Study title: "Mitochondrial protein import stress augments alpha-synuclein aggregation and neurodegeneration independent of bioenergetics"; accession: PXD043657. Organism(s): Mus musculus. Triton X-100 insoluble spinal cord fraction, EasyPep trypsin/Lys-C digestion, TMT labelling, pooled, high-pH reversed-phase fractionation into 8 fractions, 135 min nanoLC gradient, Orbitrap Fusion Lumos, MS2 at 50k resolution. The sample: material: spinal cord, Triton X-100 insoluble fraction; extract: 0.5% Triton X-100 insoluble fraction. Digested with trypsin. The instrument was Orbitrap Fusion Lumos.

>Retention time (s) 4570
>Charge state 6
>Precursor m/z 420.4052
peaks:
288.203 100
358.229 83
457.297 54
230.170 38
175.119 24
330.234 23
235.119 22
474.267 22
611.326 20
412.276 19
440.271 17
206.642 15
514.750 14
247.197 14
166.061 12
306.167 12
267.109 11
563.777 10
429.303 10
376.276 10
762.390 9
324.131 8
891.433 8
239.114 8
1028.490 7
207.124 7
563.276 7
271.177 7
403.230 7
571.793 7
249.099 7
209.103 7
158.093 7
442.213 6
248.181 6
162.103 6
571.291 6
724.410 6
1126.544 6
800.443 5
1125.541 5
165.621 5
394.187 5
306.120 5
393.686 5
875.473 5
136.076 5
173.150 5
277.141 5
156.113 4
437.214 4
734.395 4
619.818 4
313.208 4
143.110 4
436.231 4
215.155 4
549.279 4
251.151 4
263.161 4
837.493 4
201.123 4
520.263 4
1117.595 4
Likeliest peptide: (tmt)-QVVPHEHRPEIELLHADLR
How sure: 99%
Not ruled out: none in contention
Molecular formula: C109[13C]4H182N33[15N]O31; Calculated mass: 2516.3815 Da; Mass error: +2.4 ppm; Species: Mus musculus; Observed mass: 2516.388 Da; Residues the ladder does not order: V3-E12
Annotation:
288.203,y2
358.229,b1
457.297,b2
230.170,intact tag
175.119,y1
330.234,a1
235.119,int(PH)
474.267,y4
611.326,y5
440.271,b2-NH3
306.167,y5²⁺
267.109,int(HE)
429.303,a2
324.131,int(HAD)
239.114,int(HE-CO)
207.124,int(PH-CO)
271.177,y2-NH3
403.230,y3
249.099,int(HE-H2O)
209.103,int(HA)
158.093,y1-NH3
724.410,y6
437.214,int(LHAD)
251.151,int(LH)
837.493,y7
520.263,int(EHRP)